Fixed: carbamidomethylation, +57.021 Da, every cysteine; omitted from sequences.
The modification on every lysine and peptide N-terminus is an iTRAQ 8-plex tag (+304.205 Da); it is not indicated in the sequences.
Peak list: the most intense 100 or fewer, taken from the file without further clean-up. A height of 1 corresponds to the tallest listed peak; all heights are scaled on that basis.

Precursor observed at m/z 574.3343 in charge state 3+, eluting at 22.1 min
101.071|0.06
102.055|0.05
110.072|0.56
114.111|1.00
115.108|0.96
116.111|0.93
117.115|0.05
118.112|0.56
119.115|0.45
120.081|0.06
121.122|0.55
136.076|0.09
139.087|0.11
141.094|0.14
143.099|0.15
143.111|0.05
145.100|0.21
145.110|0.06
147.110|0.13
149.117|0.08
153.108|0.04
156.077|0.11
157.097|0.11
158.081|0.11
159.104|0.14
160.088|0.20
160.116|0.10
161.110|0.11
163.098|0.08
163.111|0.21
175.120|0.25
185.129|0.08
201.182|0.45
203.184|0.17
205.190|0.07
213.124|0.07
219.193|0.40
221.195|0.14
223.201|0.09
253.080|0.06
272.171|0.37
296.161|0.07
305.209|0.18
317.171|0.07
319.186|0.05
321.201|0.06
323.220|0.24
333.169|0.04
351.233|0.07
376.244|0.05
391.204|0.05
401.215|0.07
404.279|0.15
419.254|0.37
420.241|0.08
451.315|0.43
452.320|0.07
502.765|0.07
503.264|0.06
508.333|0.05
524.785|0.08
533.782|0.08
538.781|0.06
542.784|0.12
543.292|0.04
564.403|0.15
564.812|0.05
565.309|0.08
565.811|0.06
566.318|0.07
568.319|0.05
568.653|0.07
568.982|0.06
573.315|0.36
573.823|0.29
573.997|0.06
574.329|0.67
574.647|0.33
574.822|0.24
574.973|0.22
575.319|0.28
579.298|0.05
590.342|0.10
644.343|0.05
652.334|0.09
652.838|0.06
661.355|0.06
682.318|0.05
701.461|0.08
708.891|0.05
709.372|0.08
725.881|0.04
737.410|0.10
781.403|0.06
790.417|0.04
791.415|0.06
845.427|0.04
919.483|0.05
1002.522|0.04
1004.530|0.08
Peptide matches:
1) VADSNQTHLK [0.99]
Modifications: only the fixed ones | Elemental formula: C60[13C]14H125N21[15N]2O23 | Precursor error: +4.7 ppm | Bond coverage: 7 of 9 | From protein: Vesicle transport protein USE1 (C7M84_020628, A0A423SBJ1) | Protein positions: 125-134 | Measured neutral mass: 1719.981 Da | Order not shown by the fragments: A2-D3, S4-N5
Explained peaks: y1 451.315 | y2 564.403 | y3 701.461 | y3++ 351.233 | b1 404.279 | b3 590.342 | b5 791.415 | b6 919.483 | b8++ 579.298 | b7-H2O 1002.522 | precursor-H2O+++ 568.319 | precursor-NH3+++ 568.653 | precursor+++ 574.329 | immonium Q 101.071 | immonium H 110.072 | tag ion 305.209 | tag reporter 114.111 | tag reporter 115.108 | tag reporter 116.111 | tag reporter 117.115 | tag reporter 118.112 | tag reporter 119.115 | tag reporter 121.122 | y1 iso1 452.320 | precursor-NH3+++ iso1 568.982

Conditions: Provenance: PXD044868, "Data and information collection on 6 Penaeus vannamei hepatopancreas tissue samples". The sample is from Penaeus vannamei. Conditions of this sample: material: hepatopancreas; treatment: white spot syndrome virus infection; time: 12 h post infection. Cleavage enzyme: trypsin. Instrument = Q Exactive HF.